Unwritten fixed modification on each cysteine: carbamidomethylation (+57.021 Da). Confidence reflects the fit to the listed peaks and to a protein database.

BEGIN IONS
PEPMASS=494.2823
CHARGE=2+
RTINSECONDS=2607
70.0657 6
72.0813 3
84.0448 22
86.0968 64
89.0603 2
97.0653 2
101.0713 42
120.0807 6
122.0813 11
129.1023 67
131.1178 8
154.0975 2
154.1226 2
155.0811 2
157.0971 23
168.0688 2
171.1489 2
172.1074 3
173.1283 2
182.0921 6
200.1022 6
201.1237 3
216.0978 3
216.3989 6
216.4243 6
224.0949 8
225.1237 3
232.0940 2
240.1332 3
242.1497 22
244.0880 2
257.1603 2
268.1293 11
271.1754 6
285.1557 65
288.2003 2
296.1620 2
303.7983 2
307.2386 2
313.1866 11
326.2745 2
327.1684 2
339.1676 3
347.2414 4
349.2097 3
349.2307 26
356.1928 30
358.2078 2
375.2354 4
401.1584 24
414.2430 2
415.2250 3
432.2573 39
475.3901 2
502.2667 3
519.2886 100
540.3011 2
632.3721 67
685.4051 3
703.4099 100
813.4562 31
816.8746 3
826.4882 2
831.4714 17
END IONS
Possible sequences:
1. [Carbamyl]-IQALSGSLR: 90%
Modifications: carbamylation on the N-terminus; Molecular formula: C41H74N14O14; Calculated monoisotopic mass: 986.5509 Da; From protein: Tenascin (Tnc, Q80YX1); Location: 1864-1872; Species: Mus musculus; Observed mass: 986.550 Da
Peak assignments:
| m/z | ion |
|---|---|
| 288.2003 | y2+ |
| 375.2354 | y3+ |
| 432.2573 | y4+ |
| 519.2886 | y5+ |
| 632.3721 | y6+ |
| 703.4099 | y7+ |
| 831.4714 | y8+ |
| 157.0971 | b1+ |
| 285.1557 | b2+ |
| 356.1928 | b3+ |
| 271.1754 | y2-NH3+ |
| 358.2078 | y3-NH3+ |
| 414.2430 | y4-H2O+ |
| 502.2667 | y5-NH3+ |
| 685.4051 | y7-H2O+ |
| 268.1293 | b2-NH3+ |
| 339.1676 | b3-NH3+ |
| 129.1023 | a1+ |
| 257.1603 | a2+ |
| 172.1074 | internal-QA-CO |
| 173.1283 | internal-LS-CO |
| 200.1022 | internal-QA |
| 201.1237 | internal-LS |
| 232.0940 | internal-SGS |
| 313.1866 | internal-QAL |
| 84.0448 | immonium Q-NH3 |
| 86.0968 | immonium L/I |
| 101.0713 | immonium Q |

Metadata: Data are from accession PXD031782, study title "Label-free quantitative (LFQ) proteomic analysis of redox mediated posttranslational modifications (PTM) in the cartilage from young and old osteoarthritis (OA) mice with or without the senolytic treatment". The analysed material came from Mus musculus. Sample details: strain: C57BL/6; material: knee joint cartilage; health: osteoarthritis (anterior cruciate ligament transection). The protease used was trypsin. For these measurements the instrument was Q Exactive HF.